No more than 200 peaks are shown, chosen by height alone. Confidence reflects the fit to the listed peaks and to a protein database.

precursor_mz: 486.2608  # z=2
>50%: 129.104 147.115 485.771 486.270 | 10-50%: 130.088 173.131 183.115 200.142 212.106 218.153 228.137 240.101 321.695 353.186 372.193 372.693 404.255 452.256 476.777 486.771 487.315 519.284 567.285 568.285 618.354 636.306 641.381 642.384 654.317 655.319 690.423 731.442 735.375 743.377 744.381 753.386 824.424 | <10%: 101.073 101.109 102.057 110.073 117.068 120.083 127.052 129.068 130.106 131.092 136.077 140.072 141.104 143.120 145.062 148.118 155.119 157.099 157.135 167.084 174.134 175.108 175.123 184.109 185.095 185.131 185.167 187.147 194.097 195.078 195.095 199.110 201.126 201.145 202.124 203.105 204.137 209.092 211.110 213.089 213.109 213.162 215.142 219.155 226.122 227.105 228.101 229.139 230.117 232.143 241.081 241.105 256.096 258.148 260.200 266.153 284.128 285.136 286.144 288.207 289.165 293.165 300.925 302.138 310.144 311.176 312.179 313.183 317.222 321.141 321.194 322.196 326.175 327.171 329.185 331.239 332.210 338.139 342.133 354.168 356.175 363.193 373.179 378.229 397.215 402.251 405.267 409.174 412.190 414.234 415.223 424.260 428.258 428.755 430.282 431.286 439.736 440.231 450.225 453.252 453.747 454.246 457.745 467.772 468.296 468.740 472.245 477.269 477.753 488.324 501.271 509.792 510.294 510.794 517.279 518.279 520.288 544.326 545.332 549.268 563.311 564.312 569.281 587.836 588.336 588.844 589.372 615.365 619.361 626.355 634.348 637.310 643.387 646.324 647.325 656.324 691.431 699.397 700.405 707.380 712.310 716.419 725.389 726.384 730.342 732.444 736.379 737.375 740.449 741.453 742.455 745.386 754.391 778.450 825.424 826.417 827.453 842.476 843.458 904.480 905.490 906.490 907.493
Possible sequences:
* [-17.0265]-QELVDSVAK [0.99]
PTMs: cyclisation to pyroglutamate on the N-terminus
Formula: C42H70N10O16
Theoretical neutral mass: 970.4971 Da
Precursor mass error: +10.2 ppm
Matched intensity: 26%
Bonds covered: 7 of 8
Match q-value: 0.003
Protein match: DNA-binding protein HU (KII88_07705, A0AB35G0M5)
Species: Leuconostoc gelidum
Precursor neutral mass: 970.507 Da
Fragment assignments:
m/z 101.073: imm Q
m/z 101.109: imm K
m/z 102.057: imm E
m/z 129.104: y1-H2O
m/z 130.088: y1-NH3
m/z 130.106: y1-H2O M+1
m/z 131.092: y1-NH3 M+1
m/z 147.115: y1
m/z 148.118: y1 M+1
m/z 200.142: y2-H2O
m/z 201.126: y2-NH3
m/z 201.145: y2-H2O M+1
m/z 213.089: a2
m/z 218.153: y2
m/z 219.155: y2 M+1
m/z 258.148: internal SVA
m/z 284.128: internal VDS-H2O
m/z 302.138: internal VDS
m/z 317.222: y3
m/z 326.175: a3
m/z 354.168: b3
m/z 373.179: internal DSVA
m/z 404.255: y4
m/z 415.223: internal LVDS
m/z 477.753: p-NH3^2+
m/z 501.271: y5-H2O
m/z 519.284: y5
m/z 520.288: y5 M+1
m/z 618.354: y6
m/z 619.361: y6 M+1
m/z 731.442: y7
m/z 732.444: y7 M+1
m/z 842.476: y8-H2O
m/z 843.458: y8-NH3
Probable co-eluting peptide: QTVPNVVGR/2 at m/z 485.28, with b2 230.117, y2 232.143, b3 329.185, y4 430.282, y5 544.326, y6 641.381, y7 740.449

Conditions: Sample details: material: bacterial cells; medium: meat simulation medium; time: exponential growth phase. The sample was digested using trypsin. These are HCD spectra acquired on Q Exactive HF-X.